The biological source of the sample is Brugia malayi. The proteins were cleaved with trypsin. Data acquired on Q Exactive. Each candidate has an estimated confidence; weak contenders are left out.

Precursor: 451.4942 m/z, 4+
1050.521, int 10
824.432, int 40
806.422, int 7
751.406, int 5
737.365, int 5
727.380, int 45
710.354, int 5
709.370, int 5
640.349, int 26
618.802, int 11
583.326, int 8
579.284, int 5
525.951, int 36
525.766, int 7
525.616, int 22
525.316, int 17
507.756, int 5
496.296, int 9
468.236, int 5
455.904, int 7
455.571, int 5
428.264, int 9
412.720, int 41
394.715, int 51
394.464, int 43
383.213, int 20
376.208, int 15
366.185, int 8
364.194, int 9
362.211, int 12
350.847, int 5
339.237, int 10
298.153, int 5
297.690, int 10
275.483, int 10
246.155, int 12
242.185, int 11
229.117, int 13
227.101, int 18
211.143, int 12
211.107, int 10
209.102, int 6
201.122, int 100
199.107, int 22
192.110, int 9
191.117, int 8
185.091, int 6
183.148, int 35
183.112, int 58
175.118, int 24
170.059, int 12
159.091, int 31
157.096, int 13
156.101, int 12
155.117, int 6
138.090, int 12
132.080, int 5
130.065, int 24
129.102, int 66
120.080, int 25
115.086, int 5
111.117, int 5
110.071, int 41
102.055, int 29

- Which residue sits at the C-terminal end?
  R = arginine.

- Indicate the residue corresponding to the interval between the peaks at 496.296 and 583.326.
  The spacing comes out at 87.030. That corresponds to serine (S), residue mass 87.032.

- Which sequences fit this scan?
  * EVPLKWPEPSGSLHAR 99%

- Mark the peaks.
  m/z 201.122: a2
m/z 394.715: y14^4 isotope
m/z 727.380: y7
m/z 394.464: y14^4
m/z 412.720: y8^2
m/z 110.071: immonium H
m/z 824.432: y8
m/z 525.951: y14^3 isotope
m/z 183.148: int PL-CO
m/z 159.091: immonium W
m/z 102.055: a1
m/z 640.349: y6
m/z 175.118: y1
m/z 199.107: int PE-CO
m/z 525.616: y14^3
m/z 383.213: y3
m/z 227.101: int PE
m/z 525.316: int PLKW
m/z 229.117: b2
m/z 157.096: int PS-CO
m/z 211.143: int PL
m/z 246.155: y2
m/z 618.802: y11^2
m/z 242.185: int LK
m/z 275.483: y8^3
m/z 1050.521: y10
m/z 211.107: b2-H2O
m/z 339.237: int PLK
m/z 496.296: y4
m/z 364.194: y7^2
m/z 428.264: int LKW
m/z 192.110: y3^2
m/z 583.326: y5
m/z 366.185: y3-NH3
m/z 525.766: y10^2
m/z 806.422: y8-H2O
m/z 455.904: y12^3 isotope
m/z 185.091: int PS
m/z 209.102: int HA
m/z 709.370: y7-H2O
m/z 468.236: y9-H2O^2
m/z 455.571: y12^3
m/z 350.847: y10^3
m/z 751.406: int PLKWPE
m/z 579.284: int PSGSLH
m/z 710.354: y7-NH3